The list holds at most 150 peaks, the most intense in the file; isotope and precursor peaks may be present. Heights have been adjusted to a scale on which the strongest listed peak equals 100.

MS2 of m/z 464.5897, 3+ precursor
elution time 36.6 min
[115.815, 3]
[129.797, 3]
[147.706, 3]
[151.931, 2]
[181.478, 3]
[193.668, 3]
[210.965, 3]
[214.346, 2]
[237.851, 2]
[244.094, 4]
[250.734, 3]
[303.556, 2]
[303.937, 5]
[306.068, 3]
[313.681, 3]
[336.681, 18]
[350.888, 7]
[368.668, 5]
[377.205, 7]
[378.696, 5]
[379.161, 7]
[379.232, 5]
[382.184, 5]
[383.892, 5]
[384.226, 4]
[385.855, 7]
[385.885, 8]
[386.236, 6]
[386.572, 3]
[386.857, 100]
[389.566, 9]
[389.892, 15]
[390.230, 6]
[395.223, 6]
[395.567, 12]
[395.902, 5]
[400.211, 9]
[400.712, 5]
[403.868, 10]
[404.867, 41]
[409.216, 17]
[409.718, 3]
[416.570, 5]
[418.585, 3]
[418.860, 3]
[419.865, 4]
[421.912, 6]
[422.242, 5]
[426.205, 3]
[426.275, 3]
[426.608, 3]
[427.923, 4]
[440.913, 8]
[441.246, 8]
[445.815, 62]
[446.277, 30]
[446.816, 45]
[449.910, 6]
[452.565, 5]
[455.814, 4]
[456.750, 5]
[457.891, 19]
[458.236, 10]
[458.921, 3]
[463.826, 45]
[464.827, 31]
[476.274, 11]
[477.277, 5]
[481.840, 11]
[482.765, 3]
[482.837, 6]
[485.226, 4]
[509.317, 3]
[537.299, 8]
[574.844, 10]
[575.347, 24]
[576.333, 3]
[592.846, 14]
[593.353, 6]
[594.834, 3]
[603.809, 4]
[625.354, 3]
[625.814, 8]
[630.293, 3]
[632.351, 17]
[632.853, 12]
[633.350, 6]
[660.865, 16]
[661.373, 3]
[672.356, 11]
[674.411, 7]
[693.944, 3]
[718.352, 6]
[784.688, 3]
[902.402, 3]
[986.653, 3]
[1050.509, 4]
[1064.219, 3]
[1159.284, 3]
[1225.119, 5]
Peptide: AGDMKSKVVVTEK (confidence 99%)
Calculated mass: 1390.7490 Da | Matched intensity: 20% | Bonds covered: 8 of 12 | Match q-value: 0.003 | Organism: Homo sapiens
Ion assignments:
m/z 575.347: y5
m/z 632.351: y11^2+
m/z 409.216: b8^2+
m/z 660.865: y12^2+
m/z 632.853: y11^2+ 13C
m/z 476.274: y4
m/z 574.844: y10^2+
m/z 400.211: b8-H2O^2+
m/z 441.246: y12^3+ 13C
m/z 440.913: y12^3+
m/z 377.205: y3
m/z 674.411: y6
m/z 718.352: b7
m/z 633.350: y11^2+ 13C2
m/z 400.712: b8-H2O^2+ 13C
m/z 477.277: y4 13C
m/z 485.226: b5-H2O
m/z 244.094: b3
m/z 458.921: precursor-NH3^3+
m/z 409.718: b8^2+ 13C
m/z 509.317: y9^2+

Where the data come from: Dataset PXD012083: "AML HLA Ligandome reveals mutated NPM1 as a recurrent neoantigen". The sample derives from Homo sapiens. Recorded for this sample: material: peripheral blood mononuclear cells; clinical group: acute myeloid leukemia; extract: HLA-bound peptides (immunoprecipitation). The peptides were analyzed without enzymatic digestion. Fragmentation technique: CID.